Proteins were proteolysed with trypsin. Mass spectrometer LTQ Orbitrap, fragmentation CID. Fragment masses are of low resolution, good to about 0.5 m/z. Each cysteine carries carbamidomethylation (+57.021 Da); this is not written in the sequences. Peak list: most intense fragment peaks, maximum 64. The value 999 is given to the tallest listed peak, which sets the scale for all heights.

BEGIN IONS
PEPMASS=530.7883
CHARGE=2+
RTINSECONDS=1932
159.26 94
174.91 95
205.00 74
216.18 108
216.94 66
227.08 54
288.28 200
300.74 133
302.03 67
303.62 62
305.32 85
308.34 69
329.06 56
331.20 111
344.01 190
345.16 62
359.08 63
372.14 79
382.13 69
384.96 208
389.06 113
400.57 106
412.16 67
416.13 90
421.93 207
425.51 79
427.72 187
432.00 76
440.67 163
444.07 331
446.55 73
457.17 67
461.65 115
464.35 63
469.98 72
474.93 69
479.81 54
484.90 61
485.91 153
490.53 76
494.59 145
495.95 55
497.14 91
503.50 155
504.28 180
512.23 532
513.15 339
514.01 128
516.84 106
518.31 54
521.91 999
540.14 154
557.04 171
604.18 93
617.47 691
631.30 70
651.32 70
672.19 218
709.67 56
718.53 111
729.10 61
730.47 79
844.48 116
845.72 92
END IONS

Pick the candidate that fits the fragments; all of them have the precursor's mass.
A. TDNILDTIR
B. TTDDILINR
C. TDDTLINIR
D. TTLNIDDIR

A, which is TDNILDTIR. b and y ions matched to peaks: 13 for A, 3 for B, 6 for C and 5 for D.

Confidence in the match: 99%
Assignments:
* 174.91 = y1
* 288.28 = y2
* 331.20 = b3
* 372.14 = y3-NH3
* 389.06 = y3
* 444.07 = b4
* 504.28 = y4
* 521.91 = parent-H2O²⁺
* 617.47 = y5
* 672.19 = b6
* 730.47 = y6
* 844.48 = y7